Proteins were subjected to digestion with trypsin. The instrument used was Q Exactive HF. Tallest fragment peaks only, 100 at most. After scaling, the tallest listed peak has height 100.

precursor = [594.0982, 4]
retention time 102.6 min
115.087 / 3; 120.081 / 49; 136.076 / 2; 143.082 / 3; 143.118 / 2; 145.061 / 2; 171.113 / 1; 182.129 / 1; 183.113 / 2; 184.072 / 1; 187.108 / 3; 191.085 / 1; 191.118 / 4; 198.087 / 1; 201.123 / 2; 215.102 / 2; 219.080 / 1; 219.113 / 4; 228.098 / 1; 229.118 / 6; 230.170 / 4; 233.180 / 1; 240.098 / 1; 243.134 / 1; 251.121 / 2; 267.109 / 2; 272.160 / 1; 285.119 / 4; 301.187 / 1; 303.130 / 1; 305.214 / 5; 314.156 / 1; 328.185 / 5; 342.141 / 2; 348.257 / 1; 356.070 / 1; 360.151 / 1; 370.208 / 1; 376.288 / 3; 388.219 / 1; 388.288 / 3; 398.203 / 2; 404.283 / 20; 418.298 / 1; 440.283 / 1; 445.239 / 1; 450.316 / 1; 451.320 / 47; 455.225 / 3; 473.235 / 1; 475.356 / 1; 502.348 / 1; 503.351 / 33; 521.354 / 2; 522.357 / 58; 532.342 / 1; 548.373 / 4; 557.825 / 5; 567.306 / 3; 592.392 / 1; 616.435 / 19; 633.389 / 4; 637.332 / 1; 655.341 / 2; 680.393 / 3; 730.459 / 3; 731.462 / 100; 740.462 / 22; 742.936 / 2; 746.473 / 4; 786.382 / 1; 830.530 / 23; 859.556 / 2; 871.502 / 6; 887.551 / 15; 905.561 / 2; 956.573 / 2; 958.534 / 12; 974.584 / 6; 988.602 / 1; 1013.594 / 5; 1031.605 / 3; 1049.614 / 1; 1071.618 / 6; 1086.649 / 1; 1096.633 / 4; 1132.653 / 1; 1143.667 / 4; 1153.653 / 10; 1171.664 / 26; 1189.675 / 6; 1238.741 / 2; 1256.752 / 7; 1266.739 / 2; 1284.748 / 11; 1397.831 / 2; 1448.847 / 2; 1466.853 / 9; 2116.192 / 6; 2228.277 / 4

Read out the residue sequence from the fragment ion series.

The neutral mass is 2372.364 Da for the 4+ precursor at m/z 594.0982.

We read the y series from the C-terminus, starting from water plus a proton (19.018):
y1 451.320: +432.302 = K(+304.21)
y2 522.357: +71.037 = A
y4 740.462: +218.105 = maybe A + F; order not shown
y5 871.502: +131.040 = M
y6 958.534: +87.032 = S
y7 1071.618: +113.084 = L/I
Step from the last y ion to MH+: 1301.75 = a gap of unknown composition

In the b series, reading runs from the N-terminus and begins at a proton (1.007):
b1 404.283: +403.276 = V with the terminal +304.21
b2 503.351: +99.068 = V
b3 616.435: +113.084 = L/I
b4 731.462: +115.027 = D
b5 830.530: +99.068 = V
b6 887.551: +57.021 = G
b7 974.584: +87.033 = S
b8 1031.605: +57.021 = G
b9 1132.653: +101.048 = T
b10 1189.675: +57.022 = G

Across the two ladders, b 1189.675 to the complement of y 1071.618: 113.09 = L/I

From these steps alone: (tmtpro)-VVLDVGSGTGLLSM[218.105 Da]AK(tmtpro). Each L may be isoleucine.

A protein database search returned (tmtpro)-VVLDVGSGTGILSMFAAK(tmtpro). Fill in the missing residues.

- FA: calculated 218.106, observed 218.105
The peptide's calculated mass is 2372.363 Da.

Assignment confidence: secure, 99%
Ion assignments:
m/z 115.087: int. AA-CO
m/z 120.081: imm. F
m/z 143.082: int. AA
m/z 143.118: int. GI-CO
m/z 145.061: int. GS
m/z 171.113: int. GI
m/z 183.113: int. LS-H2O
m/z 187.108: int. DV-CO
m/z 191.085: int. SM-CO
m/z 191.118: int. FA-CO
m/z 201.123: int. LS
m/z 215.102: int. DV
m/z 219.080: int. SM
m/z 219.113: int. FA
m/z 229.118: int. LD
m/z 272.160: int. TGI
m/z 303.130: int. GSGT
m/z 305.214: tag ion
m/z 328.185: int. VLD
m/z 376.288: a1
m/z 404.283: b1
m/z 451.320: y1
m/z 475.356: a2
m/z 503.351: b2
m/z 522.357: y2
m/z 616.435: b3
m/z 731.462: b4
m/z 740.462: y4
m/z 830.530: b5
m/z 859.556: a6
m/z 871.502: y5
m/z 887.551: b6
m/z 956.573: b7-H2O
m/z 958.534: y6
m/z 974.584: b7
m/z 1013.594: b8-H2O
m/z 1031.605: b8
m/z 1071.618: y7
m/z 1132.653: b9
m/z 1171.664: b10-H2O
m/z 1189.675: b10
m/z 1284.748: b11-H2O
m/z 1397.831: b12-H2O